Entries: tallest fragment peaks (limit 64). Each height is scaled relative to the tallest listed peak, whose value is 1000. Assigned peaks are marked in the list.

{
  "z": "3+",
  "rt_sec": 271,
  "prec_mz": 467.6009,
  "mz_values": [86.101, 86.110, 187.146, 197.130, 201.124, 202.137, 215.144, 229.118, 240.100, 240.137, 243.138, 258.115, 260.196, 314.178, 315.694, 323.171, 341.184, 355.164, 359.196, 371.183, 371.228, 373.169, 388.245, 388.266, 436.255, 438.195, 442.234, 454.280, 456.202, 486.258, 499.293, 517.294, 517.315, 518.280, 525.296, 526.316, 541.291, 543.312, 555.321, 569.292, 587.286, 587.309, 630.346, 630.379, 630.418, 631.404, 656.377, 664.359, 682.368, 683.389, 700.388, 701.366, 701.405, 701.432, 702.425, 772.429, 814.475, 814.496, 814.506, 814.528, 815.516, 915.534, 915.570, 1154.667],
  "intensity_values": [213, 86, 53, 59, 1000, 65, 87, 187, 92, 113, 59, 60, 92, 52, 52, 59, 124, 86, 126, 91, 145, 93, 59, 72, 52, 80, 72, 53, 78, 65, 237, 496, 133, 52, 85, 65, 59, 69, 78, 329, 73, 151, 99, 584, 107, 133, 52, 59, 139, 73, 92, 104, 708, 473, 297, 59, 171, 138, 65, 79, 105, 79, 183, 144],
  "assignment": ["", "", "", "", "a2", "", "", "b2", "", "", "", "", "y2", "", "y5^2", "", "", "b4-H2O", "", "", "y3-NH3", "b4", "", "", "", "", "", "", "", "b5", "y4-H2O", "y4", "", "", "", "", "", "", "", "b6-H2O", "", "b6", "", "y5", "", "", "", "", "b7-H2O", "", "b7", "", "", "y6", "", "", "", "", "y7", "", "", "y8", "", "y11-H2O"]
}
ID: DIGSLTLALEQLK
Confidence in the match: 0.99
Mods: none
Elemental formula: C62H109N15O21
Precursor mass error: -8.1 ppm
Share of listed intensity explained: 49%
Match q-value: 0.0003
Protein match: Exodeoxyribonuclease 7 large subunit (xseA, O25039)

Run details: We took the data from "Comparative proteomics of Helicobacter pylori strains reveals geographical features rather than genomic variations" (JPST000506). Recorded for this sample: organism: Helicobacter pylori. Digestion was done with trypsin.